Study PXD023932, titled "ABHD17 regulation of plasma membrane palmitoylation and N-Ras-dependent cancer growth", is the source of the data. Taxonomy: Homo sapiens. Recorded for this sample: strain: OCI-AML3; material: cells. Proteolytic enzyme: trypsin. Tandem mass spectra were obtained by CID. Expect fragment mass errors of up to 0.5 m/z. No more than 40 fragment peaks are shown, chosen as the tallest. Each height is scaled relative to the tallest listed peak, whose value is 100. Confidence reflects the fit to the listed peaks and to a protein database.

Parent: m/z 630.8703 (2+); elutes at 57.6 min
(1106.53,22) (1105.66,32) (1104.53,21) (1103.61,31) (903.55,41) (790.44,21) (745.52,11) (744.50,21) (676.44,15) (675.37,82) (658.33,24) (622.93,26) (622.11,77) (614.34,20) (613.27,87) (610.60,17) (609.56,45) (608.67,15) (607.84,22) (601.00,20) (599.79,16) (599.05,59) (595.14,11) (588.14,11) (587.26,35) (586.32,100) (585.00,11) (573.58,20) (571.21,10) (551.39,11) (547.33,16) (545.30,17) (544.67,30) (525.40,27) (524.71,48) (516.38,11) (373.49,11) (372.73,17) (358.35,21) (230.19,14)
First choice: (tmt)-QLDQGNK(tmt), 0.98
Modifications: a TMT 6/10/11-plex tag on the N-terminus and a TMT 6/10/11-plex tag on K7 | Formula: C48[13C]8H95N13[15N]2O17 | Theoretical neutral mass: 1259.7239 Da | Matched intensity: 36% | Cleavages seen: 4 of 6 | Protein: Spartin (SPART, Q8N0X7) | Species: Homo sapiens | Observed mass: 1259.726 Da
Labelled peaks: [(358.35, "b1 or y1-H2O"), (547.33, "y3"), (586.32, "b3"), (587.26, "b3 13C"), (622.11, "parent-H2O 2+"), (675.37, "y4"), (676.44, "y4 13C"), (790.44, "y5"), (903.55, "y6")]